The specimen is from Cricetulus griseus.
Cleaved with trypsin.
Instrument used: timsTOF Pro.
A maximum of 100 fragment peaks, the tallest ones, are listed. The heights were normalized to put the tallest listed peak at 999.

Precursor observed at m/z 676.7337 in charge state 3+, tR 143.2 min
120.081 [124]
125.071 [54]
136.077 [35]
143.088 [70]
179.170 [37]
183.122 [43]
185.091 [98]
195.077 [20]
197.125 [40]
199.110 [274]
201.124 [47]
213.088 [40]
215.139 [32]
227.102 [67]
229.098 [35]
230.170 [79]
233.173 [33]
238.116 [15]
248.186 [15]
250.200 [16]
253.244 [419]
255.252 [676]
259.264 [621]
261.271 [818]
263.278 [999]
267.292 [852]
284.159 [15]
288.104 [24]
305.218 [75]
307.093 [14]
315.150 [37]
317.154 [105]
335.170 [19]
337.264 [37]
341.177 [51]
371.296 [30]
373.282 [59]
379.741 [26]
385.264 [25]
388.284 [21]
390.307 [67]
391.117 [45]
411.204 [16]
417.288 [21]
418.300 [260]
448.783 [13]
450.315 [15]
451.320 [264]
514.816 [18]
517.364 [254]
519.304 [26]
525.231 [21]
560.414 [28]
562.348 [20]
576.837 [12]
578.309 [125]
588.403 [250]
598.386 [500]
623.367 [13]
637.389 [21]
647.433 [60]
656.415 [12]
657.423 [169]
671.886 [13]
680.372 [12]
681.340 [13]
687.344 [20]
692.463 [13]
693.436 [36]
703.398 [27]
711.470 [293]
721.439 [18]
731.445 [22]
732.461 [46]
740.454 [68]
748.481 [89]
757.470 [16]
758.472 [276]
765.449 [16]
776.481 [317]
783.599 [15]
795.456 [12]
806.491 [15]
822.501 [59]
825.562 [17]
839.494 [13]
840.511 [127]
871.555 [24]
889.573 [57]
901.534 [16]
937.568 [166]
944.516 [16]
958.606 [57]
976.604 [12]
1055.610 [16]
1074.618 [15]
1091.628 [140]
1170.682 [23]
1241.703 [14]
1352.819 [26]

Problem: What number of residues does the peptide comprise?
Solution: The peptide has 13 residues.

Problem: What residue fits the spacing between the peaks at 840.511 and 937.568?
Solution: The residue matching the gap of 97.057 is proline (P), residue mass 97.053.

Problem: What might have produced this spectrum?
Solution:
1) [+304.2071]-IVASTLSDPELFK[+304.2071] [0.99]

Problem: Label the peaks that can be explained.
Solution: F immonium 120.081; a1+ 390.307; b1+ 418.300; y1+ 451.320; b2+ 517.364; a3+ 560.414; b3+ 588.403; y2+ 598.386; b4-H2O+ 657.423; y3+ 711.470; b5-H2O+ 758.472; b5+ 776.481; y4-H2O+ 822.501; y4+ 840.511; b6-H2O+ 871.555; b6+ 889.573; y5+ 937.568; b7-H2O+ 958.606; b7+ 976.604; b8+ 1091.628; b9-H2O+ 1170.682